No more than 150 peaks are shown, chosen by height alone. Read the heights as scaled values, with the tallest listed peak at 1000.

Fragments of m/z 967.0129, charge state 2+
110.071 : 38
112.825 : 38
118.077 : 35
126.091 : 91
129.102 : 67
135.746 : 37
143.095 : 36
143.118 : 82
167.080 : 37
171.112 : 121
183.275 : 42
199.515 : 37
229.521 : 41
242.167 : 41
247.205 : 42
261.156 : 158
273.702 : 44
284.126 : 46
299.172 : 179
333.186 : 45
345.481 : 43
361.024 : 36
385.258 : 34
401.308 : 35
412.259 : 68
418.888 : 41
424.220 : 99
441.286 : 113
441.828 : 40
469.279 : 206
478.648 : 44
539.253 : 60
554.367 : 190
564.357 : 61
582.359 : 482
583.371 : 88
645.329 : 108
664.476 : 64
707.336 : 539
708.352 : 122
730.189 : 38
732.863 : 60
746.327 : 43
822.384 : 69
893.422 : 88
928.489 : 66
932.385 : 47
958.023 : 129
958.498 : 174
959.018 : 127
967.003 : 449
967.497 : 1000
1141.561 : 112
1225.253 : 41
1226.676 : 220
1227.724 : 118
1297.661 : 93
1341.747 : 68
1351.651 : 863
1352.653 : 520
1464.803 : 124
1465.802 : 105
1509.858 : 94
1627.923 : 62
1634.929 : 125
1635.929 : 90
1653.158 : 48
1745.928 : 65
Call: [Acetyl]-KQGLLPLTFADPADYNK
How sure: probable
PTMs: acetylation on the N-terminus | Chemical formula: C89H137N21O27 | Matched intensity: 64% | Bonds covered: 8 of 16 | Neutral mass: 1932.011 Da | Residues the ladder does not order: G3-L4, P6-D11, P12-A13, N16-K17
Explained peaks: 129.102 is y1-H2O, 143.118 is a1, 171.112 is b1, 261.156 is y2, 284.126 is internal ADP, 299.172 is b2, 424.220 is y3, 469.279 is b4, 539.253 is y4, 554.367 is a5, 564.357 is b5-H2O, 582.359 is b5, 707.336 is y6, 732.863 is y13++, 958.498 is precursor-NH3++, 967.003 is precursor++, 967.497 is precursor++ iso1, 1226.676 is b11, 1351.651 is y12, 1352.653 is y12 iso1

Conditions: Source species: Homo sapiens. The protease used was trypsin. Which fragmentation method? HCD.